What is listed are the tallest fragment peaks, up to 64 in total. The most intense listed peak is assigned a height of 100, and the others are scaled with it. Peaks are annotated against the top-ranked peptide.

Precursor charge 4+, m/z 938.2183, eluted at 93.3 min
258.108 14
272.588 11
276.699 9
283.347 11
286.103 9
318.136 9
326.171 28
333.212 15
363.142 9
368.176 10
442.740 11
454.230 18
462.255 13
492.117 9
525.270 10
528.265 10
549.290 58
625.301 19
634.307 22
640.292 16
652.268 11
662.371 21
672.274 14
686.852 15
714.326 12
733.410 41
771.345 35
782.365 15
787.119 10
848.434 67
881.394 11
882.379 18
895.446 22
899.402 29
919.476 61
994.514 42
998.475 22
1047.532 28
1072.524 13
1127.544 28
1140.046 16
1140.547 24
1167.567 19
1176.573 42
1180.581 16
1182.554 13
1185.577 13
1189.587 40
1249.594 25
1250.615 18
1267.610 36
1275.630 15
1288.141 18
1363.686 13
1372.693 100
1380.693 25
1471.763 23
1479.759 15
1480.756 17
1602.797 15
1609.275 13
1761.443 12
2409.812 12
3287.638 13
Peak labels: y3 333.212, y4 462.255, y5 549.290, y6 662.371, y7 733.410, y8 848.434, y9 919.476, y10 1047.532, y11 1176.573, y12 1275.630, y13 1372.693, y13++ 686.852, y14 1471.763, y15 1602.797, y23++ 1185.577, b7 782.365, b8 895.446, b9 994.514, b12 1267.610, b12++ 634.307, b13 1380.693, b14 1479.759, b22++ 1140.046, b23++ 1189.587, y22-NH3++ 1127.544, b12-H2O 1249.594, b12-H2O++ 625.301, b23-H2O++ 1180.581, p+++ 1250.615, int. EQ 258.108, int. PVE 326.171, int. HMV 368.176, int. PVEQ 454.230, int. PVEQA 525.270, int. PVEQAD 640.292, b22++ isotope 1140.547, b14 isotope 1480.756
Match: VVTQC(+57.02)GHLVGDTIVQGSATSHMVPVEQADALSESVK
Probability correct: 99%
Could also be: -
Chemical formula: C158H261N45O56S2
Monoisotopic mass: 3748.8400 Da
Explained intensity: 73%
Bonds covered: 19 of 35
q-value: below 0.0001
Protein match: Huntingtin-interacting protein 1-related protein (hip1, A0A8C4DZM6)
Protein positions: 712-747
Taxon: Dicentrarchus labrax
Observed mass: 3748.844 Da

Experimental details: Species: Dicentrarchus labrax. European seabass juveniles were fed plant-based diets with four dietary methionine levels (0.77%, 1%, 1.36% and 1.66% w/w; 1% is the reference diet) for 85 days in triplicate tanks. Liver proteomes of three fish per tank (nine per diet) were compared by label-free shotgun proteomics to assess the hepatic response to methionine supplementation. Conditions of this sample: material: liver; time: 85 days of feeding. Protease used: trypsin. Instrument: Q Exactive.